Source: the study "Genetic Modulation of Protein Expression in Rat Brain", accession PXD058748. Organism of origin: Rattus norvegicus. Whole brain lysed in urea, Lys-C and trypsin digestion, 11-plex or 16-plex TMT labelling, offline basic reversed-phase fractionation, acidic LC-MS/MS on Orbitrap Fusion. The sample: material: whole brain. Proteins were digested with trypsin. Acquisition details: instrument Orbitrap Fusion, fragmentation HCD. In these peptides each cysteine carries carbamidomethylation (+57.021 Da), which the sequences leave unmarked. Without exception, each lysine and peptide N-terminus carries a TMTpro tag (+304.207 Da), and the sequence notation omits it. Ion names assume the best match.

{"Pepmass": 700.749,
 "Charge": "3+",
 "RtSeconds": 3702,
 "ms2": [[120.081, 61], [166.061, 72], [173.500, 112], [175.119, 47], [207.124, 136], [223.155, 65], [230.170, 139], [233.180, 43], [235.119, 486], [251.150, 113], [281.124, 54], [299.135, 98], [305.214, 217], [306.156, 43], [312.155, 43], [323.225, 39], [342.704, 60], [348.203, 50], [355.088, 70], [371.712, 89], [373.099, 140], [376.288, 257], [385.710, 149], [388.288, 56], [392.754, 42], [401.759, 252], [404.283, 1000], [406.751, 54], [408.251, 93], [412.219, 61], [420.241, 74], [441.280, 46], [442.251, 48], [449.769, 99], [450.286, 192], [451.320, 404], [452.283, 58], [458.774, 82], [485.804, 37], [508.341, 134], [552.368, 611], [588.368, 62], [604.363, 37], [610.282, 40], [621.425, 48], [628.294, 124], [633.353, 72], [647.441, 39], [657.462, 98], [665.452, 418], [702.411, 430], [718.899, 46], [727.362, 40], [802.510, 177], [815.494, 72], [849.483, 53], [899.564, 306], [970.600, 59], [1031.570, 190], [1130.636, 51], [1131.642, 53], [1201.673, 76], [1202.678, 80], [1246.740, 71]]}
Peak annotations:
451.320 → y1
552.368 → y2
665.452 → y3
802.510 → y4
401.759 → y4^2
899.564 → y5
450.286 → y5^2
970.600 → y6
485.804 → y6^2
404.283 → b1
588.368 → b3
702.411 → b4
815.494 → b5
1031.570 → b7
1130.636 → b8
1201.673 → b9
647.441 → y3-H2O
392.754 → y4-H2O^2
441.280 → y5-H2O^2
376.288 → a1
207.124 → internal PH-CO
223.155 → internal HL-CO
235.119 → internal PH
251.150 → internal HL
281.124 → internal PSN-H2O
299.135 → internal PSN
306.156 → internal APH
348.203 → internal PHL
412.219 → internal PSNI
628.294 → internal PSNITD
305.214 → intact tag
1131.642 → b8 M+1
1202.678 → b9 M+1
Suggested sequence: VPSNITDVAPHLTK [99%]
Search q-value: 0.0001
Source protein: Volume-regulated anion channel subunit LRRC8D (Lrrc8d, Q5U308)
Protein's organism: Rattus norvegicus
Precursor neutral mass: 2099.225 Da